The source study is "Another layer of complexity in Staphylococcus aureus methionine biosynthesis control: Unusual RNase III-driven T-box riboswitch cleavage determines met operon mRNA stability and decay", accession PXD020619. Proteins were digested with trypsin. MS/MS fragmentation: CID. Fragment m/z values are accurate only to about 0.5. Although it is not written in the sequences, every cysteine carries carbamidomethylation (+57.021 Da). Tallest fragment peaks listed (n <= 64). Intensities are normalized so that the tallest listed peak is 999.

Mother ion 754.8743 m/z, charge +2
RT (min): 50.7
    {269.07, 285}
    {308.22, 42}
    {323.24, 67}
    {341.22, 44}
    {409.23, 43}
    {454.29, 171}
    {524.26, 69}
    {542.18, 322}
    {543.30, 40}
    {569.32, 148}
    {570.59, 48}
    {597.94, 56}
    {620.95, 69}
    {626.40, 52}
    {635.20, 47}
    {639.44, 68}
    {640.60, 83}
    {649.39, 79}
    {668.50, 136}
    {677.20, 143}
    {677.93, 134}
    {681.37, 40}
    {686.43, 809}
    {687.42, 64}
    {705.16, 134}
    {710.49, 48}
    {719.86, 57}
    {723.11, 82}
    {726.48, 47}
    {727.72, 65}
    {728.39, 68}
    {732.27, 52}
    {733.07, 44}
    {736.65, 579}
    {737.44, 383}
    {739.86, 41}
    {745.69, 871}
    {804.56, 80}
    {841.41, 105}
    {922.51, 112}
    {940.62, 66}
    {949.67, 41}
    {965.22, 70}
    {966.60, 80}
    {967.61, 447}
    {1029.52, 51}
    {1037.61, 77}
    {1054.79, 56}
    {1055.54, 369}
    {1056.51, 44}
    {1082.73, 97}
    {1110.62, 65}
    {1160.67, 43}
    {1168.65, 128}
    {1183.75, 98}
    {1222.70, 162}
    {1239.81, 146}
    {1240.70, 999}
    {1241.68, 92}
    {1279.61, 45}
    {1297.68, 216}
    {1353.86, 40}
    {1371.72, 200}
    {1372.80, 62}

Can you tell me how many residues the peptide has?
Number of residues: 13.

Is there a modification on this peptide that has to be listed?
Yes, it carries a heavy SILAC label on K7 and a heavy SILAC label on K13.

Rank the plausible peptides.
HMGTDYK(+8)VDIEGK(+8)
Assignment confidence: firm

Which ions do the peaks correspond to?
y11 at 1240.70 | precursor-H2O 2+ at 745.69 | y12 2+ at 686.43 | y8 at 967.61 | b9 at 1055.54 | b5 at 542.18 | b2 at 269.07 | b11 at 1297.68 | y12 at 1371.72 | y4 at 454.29 | y11-H2O at 1222.70 | y5 at 569.32 | y6 at 668.50 | b10 at 1168.65 | b8-H2O at 922.51 | b7 at 841.41 | y10 at 1183.75 | y9 at 1082.73 | y11 M+1 at 1241.68 | y7 at 804.56 | b9-H2O at 1037.61 | y11 2+ at 620.95 | b5-H2O at 524.26 | y3-H2O at 323.24 | b8 at 940.62 | y12 M+1 at 1372.80 | b11-H2O at 1279.61 | b9 M+1 at 1056.51 | y3 at 341.22 | b4-H2O at 409.23 | b3-H2O at 308.22 | y8-H2O at 949.67 | b5 M+1 at 543.30 | y12-H2O at 1353.86